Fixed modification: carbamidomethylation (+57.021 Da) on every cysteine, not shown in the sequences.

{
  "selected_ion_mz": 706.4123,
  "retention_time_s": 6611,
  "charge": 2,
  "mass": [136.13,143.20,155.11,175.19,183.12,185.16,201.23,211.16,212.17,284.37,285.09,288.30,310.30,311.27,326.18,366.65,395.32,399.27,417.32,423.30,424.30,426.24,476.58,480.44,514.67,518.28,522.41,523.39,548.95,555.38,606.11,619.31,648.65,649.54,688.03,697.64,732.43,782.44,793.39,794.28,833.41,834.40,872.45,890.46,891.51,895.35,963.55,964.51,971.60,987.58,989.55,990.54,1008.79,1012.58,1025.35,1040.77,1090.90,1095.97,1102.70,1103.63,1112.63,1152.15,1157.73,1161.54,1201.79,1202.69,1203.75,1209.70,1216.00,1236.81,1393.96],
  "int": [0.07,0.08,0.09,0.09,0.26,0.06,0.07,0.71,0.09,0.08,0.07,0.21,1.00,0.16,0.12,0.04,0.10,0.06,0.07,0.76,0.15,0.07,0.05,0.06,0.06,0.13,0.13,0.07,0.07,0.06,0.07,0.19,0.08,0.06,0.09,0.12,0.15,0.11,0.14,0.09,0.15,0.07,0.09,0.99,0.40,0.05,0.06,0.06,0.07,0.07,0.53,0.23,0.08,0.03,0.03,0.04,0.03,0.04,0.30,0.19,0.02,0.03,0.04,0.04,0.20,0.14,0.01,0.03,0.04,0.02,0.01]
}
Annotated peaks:
- y1, 175.19
- y2, 288.30
- y4, 518.28
- y5, 619.31
- y6, 732.43
- y6++, 366.65
- y7, 833.41
- y7++, 417.32
- y8, 890.46
- y9, 989.55
- y10, 1102.70
- y11, 1201.79
- b2, 211.16
- b3, 310.30
- b4, 423.30
- b5, 522.41
- b8, 793.39
- y8-H2O, 872.45
- y9-H2O, 971.60
- a2, 183.12
- a4, 395.32
- a12, 1209.70
- prec-H2O++, 697.64
- b4 iso1, 424.30
- b8 iso1, 794.28
- y7 iso1, 834.40
- y8 iso1, 891.51
- y9 iso1, 990.54
- y10 iso1, 1103.63
- y11 iso1, 1202.69
Interpretation: (+26.02)-IAVLVGTITDDLR
How sure: fairly high
Calculated monoisotopic mass: 1410.8082 Da
Precursor error: +1.3 ppm
Matched intensity: 76%
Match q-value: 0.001
Measured neutral mass: 1410.810 Da

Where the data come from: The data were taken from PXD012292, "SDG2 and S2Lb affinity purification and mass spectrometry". Derived from Arabidopsis thaliana. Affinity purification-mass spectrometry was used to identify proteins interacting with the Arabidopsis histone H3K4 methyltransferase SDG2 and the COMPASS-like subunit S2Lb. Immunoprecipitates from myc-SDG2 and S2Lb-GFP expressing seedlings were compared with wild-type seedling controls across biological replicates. Sample details: material: seedlings; time: 10 days old. Digested with trypsin. Spectrometer: Orbitrap Fusion. MS2 resolution: low (0.5 m/z tolerance).